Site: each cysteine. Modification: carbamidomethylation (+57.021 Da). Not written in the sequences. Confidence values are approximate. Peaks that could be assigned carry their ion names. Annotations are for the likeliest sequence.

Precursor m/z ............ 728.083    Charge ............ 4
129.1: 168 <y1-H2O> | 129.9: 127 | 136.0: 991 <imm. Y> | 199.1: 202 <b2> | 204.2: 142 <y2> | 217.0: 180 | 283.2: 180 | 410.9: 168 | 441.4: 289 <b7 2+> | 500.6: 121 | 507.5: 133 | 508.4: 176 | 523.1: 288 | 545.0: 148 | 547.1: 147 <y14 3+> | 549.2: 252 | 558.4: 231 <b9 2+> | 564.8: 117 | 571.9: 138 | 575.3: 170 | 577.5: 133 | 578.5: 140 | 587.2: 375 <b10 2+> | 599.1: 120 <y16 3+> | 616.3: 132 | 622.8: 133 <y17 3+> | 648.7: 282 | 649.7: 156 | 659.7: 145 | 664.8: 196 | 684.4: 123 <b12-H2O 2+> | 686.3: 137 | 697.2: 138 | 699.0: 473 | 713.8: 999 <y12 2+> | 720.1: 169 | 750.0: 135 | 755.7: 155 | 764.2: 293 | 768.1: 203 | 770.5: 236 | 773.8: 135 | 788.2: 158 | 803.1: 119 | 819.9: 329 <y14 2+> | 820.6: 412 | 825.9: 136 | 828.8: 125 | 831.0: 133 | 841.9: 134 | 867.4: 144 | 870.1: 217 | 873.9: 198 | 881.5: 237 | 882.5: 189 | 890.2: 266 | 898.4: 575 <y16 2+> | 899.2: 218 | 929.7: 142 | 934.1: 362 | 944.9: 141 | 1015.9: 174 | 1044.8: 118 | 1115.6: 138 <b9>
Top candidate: TPHDEWDYAGVNVMM[+15.9949]LSEQKDKDGK
Est. probability: 0.55
Competing matches: TPHDEWDYAGVNVM[+15.9949]MLSEQKDKDGK (0.35)
These differ only in where the modification sits.
Precursor neutral mass: 2908.303 Da

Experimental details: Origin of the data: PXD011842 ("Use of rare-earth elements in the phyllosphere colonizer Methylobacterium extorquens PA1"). Sampled organism(s): Methylorubrum extorquens PA1. Sample conditions: strain: PA1; material: bacterial cells. Peptides were produced with trypsin as the protease. The spectra come from Orbitrap Fusion, and fragmentation was by HCD. Fragment masses are of low resolution, good to about 0.5 m/z.